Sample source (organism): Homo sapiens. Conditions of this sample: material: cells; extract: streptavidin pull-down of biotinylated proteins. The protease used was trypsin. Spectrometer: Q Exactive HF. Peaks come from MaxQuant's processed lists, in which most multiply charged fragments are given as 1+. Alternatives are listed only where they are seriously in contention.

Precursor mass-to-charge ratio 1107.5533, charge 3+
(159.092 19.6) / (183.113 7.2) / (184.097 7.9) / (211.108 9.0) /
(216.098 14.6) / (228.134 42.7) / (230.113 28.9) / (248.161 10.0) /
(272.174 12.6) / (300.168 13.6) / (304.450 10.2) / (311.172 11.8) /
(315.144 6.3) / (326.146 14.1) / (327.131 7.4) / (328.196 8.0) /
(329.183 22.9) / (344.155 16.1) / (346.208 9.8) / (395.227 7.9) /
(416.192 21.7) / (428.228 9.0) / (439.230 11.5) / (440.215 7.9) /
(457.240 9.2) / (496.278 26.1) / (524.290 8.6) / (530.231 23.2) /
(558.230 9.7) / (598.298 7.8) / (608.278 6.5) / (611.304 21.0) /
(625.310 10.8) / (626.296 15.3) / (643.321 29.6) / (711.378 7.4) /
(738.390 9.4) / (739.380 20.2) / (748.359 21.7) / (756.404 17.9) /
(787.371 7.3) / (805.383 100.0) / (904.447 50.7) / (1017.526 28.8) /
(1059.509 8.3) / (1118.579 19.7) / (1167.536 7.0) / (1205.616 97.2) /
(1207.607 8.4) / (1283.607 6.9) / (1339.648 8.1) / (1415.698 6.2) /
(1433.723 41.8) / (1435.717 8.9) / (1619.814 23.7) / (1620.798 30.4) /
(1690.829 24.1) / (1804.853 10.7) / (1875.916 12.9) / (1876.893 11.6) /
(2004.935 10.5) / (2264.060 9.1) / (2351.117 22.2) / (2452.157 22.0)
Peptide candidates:
* INTQWLLTSGTTEANAWK[+100.0160]STLVGHDTFTK [90%]
Theoretical neutral mass: 3319.6361 Da | Bond coverage: 24 of 28 | From protein: Streptavidin (P22629) | Species: Streptomyces avidinii | Precursor neutral mass: 3319.638 Da
Annotated peaks:
ion	m/z
imm(W)	159.092
b2-NH3	211.108
internal NT	216.098
b2	228.134
internal TQ	230.113
y2	248.161
internal WL-CO	272.174
internal WL	300.168
b3-H2O	311.172
internal QW	315.144
internal NTQ-H2O	326.146
b3	329.183
internal NTQ	344.155
y3	395.227
internal TQW	416.192
internal QWL	428.228
b4-H2O	439.230
b4-NH3	440.215
b4	457.240
y4	496.278
internal NTQW	530.231
y5	611.304
b5-H2O	625.310
b5-NH3	626.296
b5	643.321
b6-H2O	738.390
b6-NH3	739.380
y6	748.359
b6	756.404
y7-H2O	787.371
y7	805.383
y8	904.447
y9	1017.526
y10	1118.579
y21-NH3(2+)	1167.536
y11	1205.616
y24(2+)	1339.648
y12-H2O	1415.698
y12	1433.723
y13	1619.814
y14	1690.829
y15	1804.853
y16	1875.916
y17	2004.935
y20	2264.060
y21	2351.117
y22	2452.157